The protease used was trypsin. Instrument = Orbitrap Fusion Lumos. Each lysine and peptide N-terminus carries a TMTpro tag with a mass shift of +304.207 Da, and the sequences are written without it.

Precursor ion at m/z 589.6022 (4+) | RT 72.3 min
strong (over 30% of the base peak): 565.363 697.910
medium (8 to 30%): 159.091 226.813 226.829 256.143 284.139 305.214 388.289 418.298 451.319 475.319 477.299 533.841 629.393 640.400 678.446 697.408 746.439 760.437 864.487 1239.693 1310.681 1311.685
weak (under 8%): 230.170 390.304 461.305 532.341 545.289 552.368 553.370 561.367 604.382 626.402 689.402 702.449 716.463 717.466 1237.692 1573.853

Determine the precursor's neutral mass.
Using (m/z − 1.00728) × 4, the mass is 2354.380 Da.

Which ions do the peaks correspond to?
mz,ion
451.319,y1
565.363,y2
678.446,y3
477.299,b3 2+
533.841,b4 2+
640.400,b6 2+
697.910,b7 2+
746.439,b8 2+
689.402,b7-NH3 2+
256.143,PW-CO internal
284.139,PW internal
159.091,W immonium
305.214,tag ion

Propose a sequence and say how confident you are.
KTDLNVDPWINK [confident]